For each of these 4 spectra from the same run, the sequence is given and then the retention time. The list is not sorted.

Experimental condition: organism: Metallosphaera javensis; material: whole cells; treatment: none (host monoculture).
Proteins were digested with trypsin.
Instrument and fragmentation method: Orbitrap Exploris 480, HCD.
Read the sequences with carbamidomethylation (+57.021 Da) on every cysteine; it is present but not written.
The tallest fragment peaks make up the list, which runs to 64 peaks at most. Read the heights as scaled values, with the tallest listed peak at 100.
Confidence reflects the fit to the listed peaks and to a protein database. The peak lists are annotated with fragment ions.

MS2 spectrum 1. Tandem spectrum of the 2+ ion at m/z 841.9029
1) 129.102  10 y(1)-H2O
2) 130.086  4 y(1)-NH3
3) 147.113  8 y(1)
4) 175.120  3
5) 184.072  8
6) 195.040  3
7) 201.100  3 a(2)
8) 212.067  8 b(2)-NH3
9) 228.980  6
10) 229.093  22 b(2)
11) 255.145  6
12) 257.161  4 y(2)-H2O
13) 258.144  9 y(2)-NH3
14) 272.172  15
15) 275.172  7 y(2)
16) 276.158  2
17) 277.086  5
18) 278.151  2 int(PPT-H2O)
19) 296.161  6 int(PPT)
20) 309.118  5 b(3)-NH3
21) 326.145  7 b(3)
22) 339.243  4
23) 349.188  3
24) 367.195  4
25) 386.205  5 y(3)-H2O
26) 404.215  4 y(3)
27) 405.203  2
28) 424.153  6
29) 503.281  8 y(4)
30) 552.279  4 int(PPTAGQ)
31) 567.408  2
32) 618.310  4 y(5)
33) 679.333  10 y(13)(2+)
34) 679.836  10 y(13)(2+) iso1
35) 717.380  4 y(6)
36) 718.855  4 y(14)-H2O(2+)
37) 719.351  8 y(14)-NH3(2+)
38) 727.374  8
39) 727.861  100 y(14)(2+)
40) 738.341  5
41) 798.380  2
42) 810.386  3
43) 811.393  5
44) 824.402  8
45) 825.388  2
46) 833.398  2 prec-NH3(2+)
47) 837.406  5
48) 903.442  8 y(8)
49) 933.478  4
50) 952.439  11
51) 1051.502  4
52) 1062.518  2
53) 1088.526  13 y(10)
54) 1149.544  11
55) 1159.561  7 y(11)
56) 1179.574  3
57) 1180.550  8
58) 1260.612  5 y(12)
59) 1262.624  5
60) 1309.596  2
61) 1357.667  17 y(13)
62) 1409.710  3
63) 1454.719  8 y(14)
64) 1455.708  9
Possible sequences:
  NNPPTAGQGEVN[+0.9840]VEQK - near certain, 99%
tR = 24.8 min

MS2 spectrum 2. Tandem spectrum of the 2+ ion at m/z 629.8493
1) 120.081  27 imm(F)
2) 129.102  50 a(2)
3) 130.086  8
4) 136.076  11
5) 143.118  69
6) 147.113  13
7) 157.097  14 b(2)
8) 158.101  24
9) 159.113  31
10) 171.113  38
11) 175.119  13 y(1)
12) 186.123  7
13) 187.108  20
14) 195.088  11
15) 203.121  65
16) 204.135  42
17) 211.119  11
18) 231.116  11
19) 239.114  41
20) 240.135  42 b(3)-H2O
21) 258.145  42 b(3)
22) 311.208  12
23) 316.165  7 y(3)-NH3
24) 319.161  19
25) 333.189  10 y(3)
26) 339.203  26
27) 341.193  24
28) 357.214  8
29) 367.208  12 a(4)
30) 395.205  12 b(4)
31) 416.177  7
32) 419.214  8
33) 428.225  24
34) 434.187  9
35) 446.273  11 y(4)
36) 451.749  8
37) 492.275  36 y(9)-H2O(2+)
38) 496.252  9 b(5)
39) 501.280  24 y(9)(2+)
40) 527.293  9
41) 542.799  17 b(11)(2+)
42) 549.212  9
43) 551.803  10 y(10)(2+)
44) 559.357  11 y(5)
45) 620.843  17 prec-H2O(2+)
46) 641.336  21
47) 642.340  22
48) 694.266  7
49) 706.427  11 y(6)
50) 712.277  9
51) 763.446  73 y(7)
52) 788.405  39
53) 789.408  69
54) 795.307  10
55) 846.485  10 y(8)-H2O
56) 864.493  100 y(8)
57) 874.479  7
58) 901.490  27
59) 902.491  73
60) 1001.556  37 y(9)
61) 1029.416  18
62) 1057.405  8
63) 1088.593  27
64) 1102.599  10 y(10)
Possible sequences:
  GVTHTGFIITGR - near certain, 99%
tR = 40.9 min

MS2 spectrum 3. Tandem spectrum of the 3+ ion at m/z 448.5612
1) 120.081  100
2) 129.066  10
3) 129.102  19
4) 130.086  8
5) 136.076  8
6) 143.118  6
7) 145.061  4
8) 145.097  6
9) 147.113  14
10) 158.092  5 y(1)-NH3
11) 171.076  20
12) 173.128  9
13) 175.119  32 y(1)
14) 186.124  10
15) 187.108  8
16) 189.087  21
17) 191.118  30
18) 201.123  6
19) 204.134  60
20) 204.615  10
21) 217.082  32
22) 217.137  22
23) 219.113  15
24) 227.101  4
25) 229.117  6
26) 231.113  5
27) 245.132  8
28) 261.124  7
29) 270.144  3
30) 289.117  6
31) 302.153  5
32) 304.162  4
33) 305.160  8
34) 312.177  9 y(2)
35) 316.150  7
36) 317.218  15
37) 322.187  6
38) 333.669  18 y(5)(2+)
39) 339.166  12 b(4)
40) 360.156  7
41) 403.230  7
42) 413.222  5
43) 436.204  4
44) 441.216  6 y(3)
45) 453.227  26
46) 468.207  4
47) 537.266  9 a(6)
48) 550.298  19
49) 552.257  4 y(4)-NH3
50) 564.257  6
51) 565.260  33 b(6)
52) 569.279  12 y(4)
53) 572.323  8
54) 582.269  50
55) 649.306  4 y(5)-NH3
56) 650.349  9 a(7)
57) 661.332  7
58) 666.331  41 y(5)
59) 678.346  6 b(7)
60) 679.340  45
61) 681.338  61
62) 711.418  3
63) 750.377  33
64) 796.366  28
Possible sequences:
  PPGSPEIPQEHR - near certain, 99%
tR = 34.1 min

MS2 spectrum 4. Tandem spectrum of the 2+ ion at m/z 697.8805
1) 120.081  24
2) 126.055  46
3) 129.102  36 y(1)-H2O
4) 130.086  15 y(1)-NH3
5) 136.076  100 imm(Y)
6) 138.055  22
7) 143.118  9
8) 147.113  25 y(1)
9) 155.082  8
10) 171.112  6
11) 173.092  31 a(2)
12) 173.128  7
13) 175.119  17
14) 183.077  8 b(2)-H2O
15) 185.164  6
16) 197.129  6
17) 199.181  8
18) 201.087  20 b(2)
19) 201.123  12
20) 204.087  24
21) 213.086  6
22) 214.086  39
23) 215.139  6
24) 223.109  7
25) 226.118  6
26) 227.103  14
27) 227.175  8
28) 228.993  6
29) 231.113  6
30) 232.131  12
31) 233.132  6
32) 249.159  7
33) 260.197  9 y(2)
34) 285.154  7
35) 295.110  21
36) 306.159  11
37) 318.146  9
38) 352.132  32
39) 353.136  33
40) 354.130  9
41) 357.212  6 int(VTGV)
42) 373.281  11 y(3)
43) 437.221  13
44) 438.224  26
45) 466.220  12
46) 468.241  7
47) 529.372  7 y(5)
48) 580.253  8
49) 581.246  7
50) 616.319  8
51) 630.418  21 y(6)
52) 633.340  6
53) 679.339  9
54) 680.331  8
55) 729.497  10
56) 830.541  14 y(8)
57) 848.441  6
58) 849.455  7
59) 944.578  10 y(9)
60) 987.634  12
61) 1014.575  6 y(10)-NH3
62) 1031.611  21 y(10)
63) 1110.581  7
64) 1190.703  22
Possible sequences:
  EAYSNTVTGVLLK - near certain, 99%
tR = 50.4 min